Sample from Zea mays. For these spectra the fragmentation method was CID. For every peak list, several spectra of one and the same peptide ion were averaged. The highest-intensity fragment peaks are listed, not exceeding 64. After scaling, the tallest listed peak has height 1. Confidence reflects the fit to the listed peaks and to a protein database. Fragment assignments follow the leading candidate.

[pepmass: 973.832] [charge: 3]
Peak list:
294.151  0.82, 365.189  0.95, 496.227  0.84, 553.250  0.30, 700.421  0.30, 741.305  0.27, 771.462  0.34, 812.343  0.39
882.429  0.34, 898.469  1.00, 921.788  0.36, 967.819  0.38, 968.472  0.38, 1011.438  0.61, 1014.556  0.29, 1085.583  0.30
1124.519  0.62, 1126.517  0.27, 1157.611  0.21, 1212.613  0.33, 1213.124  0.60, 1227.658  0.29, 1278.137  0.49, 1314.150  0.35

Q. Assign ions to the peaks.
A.
ion	m/z
y17^2	898.469
b4	365.189
b5	496.227
b3	294.151
b12	1124.519
b11	1011.438
y24^2 isotope	1213.124
y25^2	1278.137
b9	812.343
parent-H2O^3	967.819
y27^3	921.788
b18^2	882.429
y7	771.462
y24^2	1212.613
y10	1085.583
b6	553.250
y6	700.421
y12	1227.658
y9	1014.556
b8	741.305

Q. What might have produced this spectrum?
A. GVHAMGGMAAQIPIKDDAAANEAALELVR
ID confidence: almost certain
Alternative assignments: none close